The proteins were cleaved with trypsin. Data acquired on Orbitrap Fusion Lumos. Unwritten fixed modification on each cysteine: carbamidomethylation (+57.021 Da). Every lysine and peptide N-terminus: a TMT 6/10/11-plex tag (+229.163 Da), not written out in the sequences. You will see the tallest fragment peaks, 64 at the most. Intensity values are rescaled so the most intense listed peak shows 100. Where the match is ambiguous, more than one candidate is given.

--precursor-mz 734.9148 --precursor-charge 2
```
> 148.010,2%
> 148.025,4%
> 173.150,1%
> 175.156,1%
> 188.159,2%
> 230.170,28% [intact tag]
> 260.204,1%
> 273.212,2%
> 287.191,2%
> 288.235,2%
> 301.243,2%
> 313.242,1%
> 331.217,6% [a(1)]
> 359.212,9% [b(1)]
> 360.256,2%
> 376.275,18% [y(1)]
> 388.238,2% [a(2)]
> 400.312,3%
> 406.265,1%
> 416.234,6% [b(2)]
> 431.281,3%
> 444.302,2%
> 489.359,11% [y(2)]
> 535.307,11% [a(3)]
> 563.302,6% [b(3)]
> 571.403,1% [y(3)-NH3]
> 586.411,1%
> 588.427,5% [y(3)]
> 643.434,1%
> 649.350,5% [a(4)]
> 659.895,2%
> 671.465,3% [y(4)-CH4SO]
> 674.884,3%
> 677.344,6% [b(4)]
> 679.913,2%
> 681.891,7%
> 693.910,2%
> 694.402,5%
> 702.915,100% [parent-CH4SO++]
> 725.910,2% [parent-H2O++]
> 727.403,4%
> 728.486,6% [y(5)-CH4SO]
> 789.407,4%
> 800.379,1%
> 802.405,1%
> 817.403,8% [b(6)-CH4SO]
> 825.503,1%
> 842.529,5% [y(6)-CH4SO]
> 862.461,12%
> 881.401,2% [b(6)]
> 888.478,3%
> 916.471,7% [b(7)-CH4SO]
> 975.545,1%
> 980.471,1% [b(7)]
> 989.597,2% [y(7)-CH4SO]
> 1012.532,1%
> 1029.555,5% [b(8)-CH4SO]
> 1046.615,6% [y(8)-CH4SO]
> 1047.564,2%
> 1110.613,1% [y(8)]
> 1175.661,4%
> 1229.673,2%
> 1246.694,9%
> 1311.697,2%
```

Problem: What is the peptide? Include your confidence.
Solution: EGFNGM(ox)VIK, 0.99